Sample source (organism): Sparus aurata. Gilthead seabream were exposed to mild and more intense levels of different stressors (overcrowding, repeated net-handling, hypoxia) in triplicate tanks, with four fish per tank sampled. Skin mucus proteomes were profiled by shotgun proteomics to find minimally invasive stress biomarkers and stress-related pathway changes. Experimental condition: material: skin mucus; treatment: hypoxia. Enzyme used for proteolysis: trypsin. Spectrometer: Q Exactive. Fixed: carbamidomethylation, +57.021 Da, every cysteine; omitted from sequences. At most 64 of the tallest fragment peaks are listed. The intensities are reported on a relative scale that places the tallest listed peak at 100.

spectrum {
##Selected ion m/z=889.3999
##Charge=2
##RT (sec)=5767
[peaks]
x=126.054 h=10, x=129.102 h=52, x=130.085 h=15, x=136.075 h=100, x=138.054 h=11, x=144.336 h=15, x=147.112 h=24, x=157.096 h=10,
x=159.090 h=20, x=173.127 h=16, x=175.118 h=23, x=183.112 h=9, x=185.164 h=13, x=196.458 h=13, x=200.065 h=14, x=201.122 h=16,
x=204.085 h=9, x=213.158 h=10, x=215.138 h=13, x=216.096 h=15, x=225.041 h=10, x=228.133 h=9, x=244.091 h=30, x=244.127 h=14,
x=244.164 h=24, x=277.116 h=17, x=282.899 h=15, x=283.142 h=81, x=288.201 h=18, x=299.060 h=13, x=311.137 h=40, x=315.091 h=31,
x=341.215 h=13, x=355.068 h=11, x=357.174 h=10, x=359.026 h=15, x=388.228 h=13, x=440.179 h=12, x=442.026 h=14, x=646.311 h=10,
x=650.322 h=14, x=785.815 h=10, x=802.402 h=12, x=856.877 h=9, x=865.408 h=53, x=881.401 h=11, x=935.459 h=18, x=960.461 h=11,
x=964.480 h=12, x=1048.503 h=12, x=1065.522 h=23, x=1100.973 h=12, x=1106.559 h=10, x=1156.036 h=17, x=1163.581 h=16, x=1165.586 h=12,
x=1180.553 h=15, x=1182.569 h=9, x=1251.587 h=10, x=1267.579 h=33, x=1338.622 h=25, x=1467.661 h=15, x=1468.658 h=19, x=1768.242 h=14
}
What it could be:
1) YFEASDTVSQFDNVR (prob. 0.90)
PTMs: none
Chemical formula: C78H112N20O28
Matched intensity: 41%
Protein match: SWI/SNF related BAF chromatin remodeling complex subunit C2 (SMARCC2, A0A671TG97)
Species: Sparus aurata
Precursor neutral mass: 1776.785 Da
Order not shown by the fragments: Y1-F2, S9-Q10, F11-D12, N13-V14
Fragment assignments: imm Y at 136.08; y1 at 175.12; a2 at 283.14; b2 at 311.14; y3 at 388.23; b3 at 440.18; y5 at 650.32; y7 at 865.41; y8 at 964.48; y9-NH3 at 1048.50; y9 at 1065.52; y10 at 1180.55; y11 at 1267.58; y12 at 1338.62; y13 at 1467.66; y13 13C at 1468.66